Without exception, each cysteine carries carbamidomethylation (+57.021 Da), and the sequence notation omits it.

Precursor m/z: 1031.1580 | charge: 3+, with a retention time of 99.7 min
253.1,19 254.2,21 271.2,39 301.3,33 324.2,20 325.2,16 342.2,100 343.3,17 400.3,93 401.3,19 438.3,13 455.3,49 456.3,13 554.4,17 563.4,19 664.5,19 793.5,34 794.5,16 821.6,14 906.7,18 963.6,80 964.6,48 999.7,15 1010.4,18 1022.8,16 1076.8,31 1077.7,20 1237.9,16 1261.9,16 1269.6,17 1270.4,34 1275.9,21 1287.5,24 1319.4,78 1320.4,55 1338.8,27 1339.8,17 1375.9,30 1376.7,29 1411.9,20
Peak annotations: [(342.2, "b3"), (400.3, "y4"), (963.6, "y9"), (1319.4, "y23²⁺"), (455.3, "b4"), (964.6, "y9 isotope"), (271.2, "b2"), (793.5, "y7"), (1076.8, "y10"), (1375.9, "y24²⁺"), (1338.8, "y12"), (254.2, "b2-NH3"), (324.2, "b3-H2O"), (1077.7, "y10 isotope"), (401.3, "y4 isotope"), (664.5, "y6"), (253.1, "b2-H2O"), (563.4, "y5"), (906.7, "y8"), (1269.6, "y22²⁺"), (1339.8, "y12 isotope"), (554.4, "b5"), (794.5, "y7 isotope"), (999.7, "b17-H2O²⁺"), (456.3, "b4 isotope"), (438.3, "b4-NH3")]
What it could be:
#1 (+42.01)-NNAIVCNIGHFDNEIDM(+15.99)LGLETYPGVK | long shot
Observed mass: 3090.452 Da

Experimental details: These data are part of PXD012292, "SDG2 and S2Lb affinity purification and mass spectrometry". The sample under study is from Arabidopsis thaliana. Proteolysis: trypsin. Spectra from Orbitrap Fusion. MS2 resolution: low (0.5 m/z tolerance).